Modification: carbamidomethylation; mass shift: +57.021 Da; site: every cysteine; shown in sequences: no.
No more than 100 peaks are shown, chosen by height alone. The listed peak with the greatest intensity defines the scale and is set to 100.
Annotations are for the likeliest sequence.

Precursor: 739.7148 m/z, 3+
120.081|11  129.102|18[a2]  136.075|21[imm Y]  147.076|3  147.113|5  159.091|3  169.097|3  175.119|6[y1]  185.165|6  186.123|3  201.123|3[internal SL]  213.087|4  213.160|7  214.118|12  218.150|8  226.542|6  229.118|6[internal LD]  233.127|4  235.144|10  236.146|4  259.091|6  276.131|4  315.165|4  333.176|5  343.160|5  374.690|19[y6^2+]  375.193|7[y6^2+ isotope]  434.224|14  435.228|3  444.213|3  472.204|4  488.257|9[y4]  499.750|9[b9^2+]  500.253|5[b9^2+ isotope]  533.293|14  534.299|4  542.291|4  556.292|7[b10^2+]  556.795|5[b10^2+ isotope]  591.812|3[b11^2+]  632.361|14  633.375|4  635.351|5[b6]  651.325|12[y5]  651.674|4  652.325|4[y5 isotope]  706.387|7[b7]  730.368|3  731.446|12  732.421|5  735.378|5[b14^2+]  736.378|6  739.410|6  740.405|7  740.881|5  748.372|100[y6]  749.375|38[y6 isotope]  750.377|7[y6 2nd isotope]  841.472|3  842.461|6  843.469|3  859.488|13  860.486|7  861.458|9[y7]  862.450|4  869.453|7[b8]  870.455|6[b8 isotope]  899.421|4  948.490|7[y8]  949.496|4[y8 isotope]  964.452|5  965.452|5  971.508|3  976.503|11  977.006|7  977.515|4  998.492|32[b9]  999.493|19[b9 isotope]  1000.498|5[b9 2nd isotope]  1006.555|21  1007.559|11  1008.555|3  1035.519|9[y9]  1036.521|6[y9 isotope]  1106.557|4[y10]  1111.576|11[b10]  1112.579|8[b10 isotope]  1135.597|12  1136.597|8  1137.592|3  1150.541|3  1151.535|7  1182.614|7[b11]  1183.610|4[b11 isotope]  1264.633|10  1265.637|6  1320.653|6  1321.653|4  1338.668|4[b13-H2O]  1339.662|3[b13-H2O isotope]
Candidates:
#1 VGLDHLAYELASSLPYGQQR, secure
Modified residues: none | Calculated monoisotopic mass: 2216.1226 Da | Protein match: Amino acid/amide ABC transporter ATP-binding protein 1, HAAT family (Ferpe_1494, H9UDH0) | Species: Fervidobacterium pennivorans | Neutral mass: 2216.123 Da | Order taken from the database: V1-L6, G17-Q19

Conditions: Taxon: Fervidobacterium pennivorans DSM 9078. Sample details: strain: DSM 9078; genome: CP003260. The sample was digested using trypsin. Spectra were acquired on Orbitrap Exploris 480.